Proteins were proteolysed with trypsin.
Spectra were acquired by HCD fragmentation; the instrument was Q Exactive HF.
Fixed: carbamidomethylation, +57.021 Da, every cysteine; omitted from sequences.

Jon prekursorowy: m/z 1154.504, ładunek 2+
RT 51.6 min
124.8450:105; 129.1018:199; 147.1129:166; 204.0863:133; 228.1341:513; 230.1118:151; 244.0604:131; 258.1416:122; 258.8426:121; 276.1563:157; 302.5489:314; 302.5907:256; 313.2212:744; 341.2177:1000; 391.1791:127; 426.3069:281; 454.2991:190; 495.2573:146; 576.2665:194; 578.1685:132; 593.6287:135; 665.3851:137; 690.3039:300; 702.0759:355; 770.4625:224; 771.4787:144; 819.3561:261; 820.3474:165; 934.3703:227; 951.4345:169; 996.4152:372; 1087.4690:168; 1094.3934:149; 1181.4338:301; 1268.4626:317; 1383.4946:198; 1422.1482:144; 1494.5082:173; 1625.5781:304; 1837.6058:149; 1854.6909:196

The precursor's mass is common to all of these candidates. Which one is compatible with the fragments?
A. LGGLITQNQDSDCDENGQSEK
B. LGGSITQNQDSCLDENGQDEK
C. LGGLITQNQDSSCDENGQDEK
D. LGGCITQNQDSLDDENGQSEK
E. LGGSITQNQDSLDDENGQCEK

C, that is, LGGLITQNQDSSCDENGQDEK. Match counts for b and y ions: 10 for A, 8 for B, 16 for C, 4 for D and 4 for E.

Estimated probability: 99%
What each peak is: 129.1018: y1-18; 147.1129: y1; 228.1341: b3; 230.1118: internal TQ; 258.1416: y2-18; 276.1563: y2; 313.2212: a4; 341.2177: b4; 391.1791: y3; 426.3069: a5; 454.2991: b5; 576.2665: y5; 665.3851: b7-18; 690.3039: y6; 819.3561: y7; 934.3703: y8; 1094.3934: y9; 1181.4338: y10; 1268.4626: y11; 1383.4946: y12; 1494.5082: y13-17; 1625.5781: y14; 1854.6909: y16